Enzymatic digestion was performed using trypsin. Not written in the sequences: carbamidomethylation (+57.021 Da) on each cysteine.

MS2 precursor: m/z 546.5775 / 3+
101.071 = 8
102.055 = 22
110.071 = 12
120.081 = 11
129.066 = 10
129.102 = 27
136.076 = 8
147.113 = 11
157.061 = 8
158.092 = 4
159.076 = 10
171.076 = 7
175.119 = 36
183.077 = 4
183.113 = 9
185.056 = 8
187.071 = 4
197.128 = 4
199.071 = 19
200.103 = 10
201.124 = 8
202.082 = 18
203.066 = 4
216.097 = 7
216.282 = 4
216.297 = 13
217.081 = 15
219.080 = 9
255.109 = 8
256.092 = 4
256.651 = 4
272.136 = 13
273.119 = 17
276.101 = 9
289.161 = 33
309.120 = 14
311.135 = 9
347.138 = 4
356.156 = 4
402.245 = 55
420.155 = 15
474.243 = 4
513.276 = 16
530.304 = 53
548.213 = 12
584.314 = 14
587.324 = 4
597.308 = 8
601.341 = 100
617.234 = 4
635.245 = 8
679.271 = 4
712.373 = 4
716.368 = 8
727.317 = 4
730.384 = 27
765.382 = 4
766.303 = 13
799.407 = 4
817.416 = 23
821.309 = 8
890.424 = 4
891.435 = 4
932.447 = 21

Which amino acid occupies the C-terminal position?
Arginine, written R.

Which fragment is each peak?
{"y1 +R": 175.119, "y2 +N": 289.161, "y3 +I": 402.245, "y4 +Q": 530.304, "y5 +A": 601.341, "y6 +E": 730.384, "y7 +S": 817.416, "y8 +D": 932.447, "b2 +SN": 202.082, "b3 +A": 273.119, "b4 +M(+15.99)": 420.155, "b5 +Q": 548.213, "b6 +S": 635.245, "b8 +AD": 821.309, "y1-NH3": 158.092, "y2-NH3": 272.136, "y4-NH3": 513.276, "y5-NH3": 584.314, "y6-H2O": 712.373, "y7-H2O": 799.407, "b2-NH3": 185.056, "b3-H2O": 255.109, "b3-NH3": 256.092, "b4-CH4SO": 356.156, "b6-H2O": 617.234, "SA internal": 159.076, "AD internal": 187.071, "SE-H2O internal": 199.071, "AQ internal": 200.103, "DS internal": 203.066, "QS internal": 216.097, "SE internal": 217.081, "AM(+15.99) internal": 219.080, "M(+15.99)Q internal": 276.101, "AM(+15.99)Q internal": 347.138, "imm Q": 101.071, "imm E": 102.055}

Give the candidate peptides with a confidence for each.
SNAM(+15.99)QSADSEAQINR
Confidence in the match: very strong

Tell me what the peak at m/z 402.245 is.
m/z 402.245 corresponds to y3, i.e. the last 3 residues (INR), charge 1+.

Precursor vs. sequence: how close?
m/z calculated: 546.5776. Resulting error: -0.3 ppm.